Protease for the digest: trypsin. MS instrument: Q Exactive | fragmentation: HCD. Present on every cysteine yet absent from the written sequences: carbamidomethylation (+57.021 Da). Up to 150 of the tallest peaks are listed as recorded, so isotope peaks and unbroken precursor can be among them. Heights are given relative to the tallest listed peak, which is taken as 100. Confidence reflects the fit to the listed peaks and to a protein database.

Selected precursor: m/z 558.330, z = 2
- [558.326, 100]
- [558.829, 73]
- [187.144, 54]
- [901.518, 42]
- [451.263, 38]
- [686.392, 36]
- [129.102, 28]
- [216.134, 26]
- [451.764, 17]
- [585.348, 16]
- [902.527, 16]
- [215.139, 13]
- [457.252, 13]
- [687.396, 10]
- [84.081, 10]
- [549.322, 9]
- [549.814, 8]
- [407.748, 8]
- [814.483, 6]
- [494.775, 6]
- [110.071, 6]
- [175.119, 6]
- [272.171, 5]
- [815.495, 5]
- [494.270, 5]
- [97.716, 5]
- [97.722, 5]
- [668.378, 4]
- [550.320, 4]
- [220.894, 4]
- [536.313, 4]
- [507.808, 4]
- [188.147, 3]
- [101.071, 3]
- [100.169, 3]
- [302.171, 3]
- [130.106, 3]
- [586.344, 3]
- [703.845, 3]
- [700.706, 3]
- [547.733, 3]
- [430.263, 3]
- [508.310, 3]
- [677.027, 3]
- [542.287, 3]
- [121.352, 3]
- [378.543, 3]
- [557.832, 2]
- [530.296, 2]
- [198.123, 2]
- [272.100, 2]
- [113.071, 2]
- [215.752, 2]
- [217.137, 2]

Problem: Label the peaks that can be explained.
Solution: 175.119 y1 +R, 272.171 y2 +P, 457.252 y4 +GQ, 585.348 y5 +K, 686.392 y6 +T, 814.483 y7 +K, 407.748 y7++, 901.518 y8 +S, 451.263 y8++, 507.808 y9++ +I, 215.139 b2 +TI, 302.171 b3 +S, 430.263 b4 +K, 668.378 y6-H2O, 187.144 a2, 549.322 prec-H2O++, 549.814 prec-NH3++, 558.326 prec++, 198.123 internal SK-H2O, 216.134 internal SK, 84.081 immonium K-NH3, 101.071 immonium Q, 188.147 a2 isotope, 217.137 internal SK isotope, 451.764 y8++ isotope, 508.310 y9++ isotope, 550.320 prec-NH3++ isotope, 558.829 prec++ isotope, 687.396 y6 isotope, 902.527 y8 isotope

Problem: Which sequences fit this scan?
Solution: TISKTKGQPR (firm)

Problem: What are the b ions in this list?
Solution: b2, b3 and b4.

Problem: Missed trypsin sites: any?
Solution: Total missed: 2 (after K4 and K6).

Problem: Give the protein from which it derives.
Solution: Immunoglobulin heavy constant gamma 2 (IGHG2, P01859), residues 214 to 223 (not unique: other genes encoding it, 1).